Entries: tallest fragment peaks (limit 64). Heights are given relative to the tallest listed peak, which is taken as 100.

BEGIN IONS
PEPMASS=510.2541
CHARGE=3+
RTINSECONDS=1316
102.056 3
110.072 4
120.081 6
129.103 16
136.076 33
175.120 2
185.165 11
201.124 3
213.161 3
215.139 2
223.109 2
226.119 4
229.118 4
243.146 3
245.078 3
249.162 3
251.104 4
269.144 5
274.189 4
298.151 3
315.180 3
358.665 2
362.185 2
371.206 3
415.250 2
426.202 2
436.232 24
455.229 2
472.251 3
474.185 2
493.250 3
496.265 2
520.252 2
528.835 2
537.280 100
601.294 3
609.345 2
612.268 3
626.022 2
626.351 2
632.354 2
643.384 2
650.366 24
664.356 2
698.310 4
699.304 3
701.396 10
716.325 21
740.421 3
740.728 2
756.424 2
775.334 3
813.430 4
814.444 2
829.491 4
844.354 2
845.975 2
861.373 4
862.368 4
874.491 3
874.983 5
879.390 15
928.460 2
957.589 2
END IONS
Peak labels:
- 102.056: imm E
- 120.081: imm F
- 136.076: imm Y
- 215.139: internal IT
- 223.109: y2+
- 226.119: b2-NH3+
- 243.146: b2+
- 245.078: internal ED
- 269.144: y5++
- 315.180: internal TGR
- 358.665: b6++
- 362.185: y3-NH3+
- 371.206: b3+
- 436.232: y4+
- 455.229: b4-NH3+
- 472.251: b4+
- 474.185: internal QTED
- 520.252: y5-NH3+
- 537.280: y5+
- 601.294: b5+
- 632.354: y6-H2O+
- 650.366: y6+
- 698.310: b6-H2O+
- 699.304: b6-NH3+
- 716.325: b6+
- 813.430: y7+
- 861.373: b7-H2O+
- 862.368: b7-NH3+
- 879.390: b7+
- 928.460: y8+
Candidate: NKQTEDYITGRFG [0.98]
Theoretical neutral mass: 1527.7318 Da; Share of listed intensity explained: 71%; Bond coverage: 9 of 12; Taxon: Nitratidesulfovibrio vulgaris; Measured neutral mass: 1527.740 Da

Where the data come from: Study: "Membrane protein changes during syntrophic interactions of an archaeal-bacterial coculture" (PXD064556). Species in the dataset: Nitratidesulfovibrio vulgaris str. Hildenborough and Methanococcus maripaludis S2. Sample conditions: material: whole cells; medium: CCMA medium, anaerobic, 37 °C; time: stationary phase. Proteins were cut into peptides with trypsin. Acquisition: HCD on Orbitrap Exploris 480.